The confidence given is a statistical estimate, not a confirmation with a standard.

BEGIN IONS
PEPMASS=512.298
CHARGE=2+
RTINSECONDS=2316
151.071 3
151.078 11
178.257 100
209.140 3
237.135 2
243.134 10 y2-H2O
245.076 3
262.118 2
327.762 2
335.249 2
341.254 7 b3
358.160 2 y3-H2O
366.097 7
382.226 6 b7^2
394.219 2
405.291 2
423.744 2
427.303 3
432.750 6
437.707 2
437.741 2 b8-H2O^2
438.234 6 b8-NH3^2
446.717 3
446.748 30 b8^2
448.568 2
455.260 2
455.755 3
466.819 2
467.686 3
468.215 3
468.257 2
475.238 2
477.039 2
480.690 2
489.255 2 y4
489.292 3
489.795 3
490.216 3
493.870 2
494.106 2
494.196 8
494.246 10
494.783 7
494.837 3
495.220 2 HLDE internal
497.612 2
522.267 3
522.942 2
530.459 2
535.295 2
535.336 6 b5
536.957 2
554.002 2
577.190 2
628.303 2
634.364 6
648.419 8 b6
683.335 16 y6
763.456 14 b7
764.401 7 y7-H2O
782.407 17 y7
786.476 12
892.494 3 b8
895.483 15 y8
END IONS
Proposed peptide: KIVGHLDEL
How sure: 0.99
Elemental formula: C46H78N12O14
Monoisotopic mass: 1022.5760 Da
Share of listed intensity explained: 38%
From protein: Fibrocystin-L (PKHD1L1, Q86WI1)
Protein positions: 2708-2716
Protein's organism: Homo sapiens
Observed mass: 1022.581 Da

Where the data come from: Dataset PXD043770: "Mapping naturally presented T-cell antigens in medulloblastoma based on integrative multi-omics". The sample originates from Homo sapiens. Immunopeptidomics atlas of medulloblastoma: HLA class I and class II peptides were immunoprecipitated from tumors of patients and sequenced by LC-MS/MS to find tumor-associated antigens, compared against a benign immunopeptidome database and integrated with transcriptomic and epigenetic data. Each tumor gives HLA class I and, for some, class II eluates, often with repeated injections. Tissue lysed in CHAPS buffer; HLA-I (W6/32) and HLA-II (Tü39/L243) immunoaffinity purification, TFA elution, ultrafiltration; some ZipTip C18 desalted, others direct injection; label-free DDA on Orbitrap Fusion Lumos. Sample conditions: material: brain tumor tissue; clinical group: medulloblastoma; extract: HLA class I immunoprecipitation (W6/32). The workflow contained no protease digestion step. Instrument: Orbitrap Fusion Lumos (fragmentation by CID).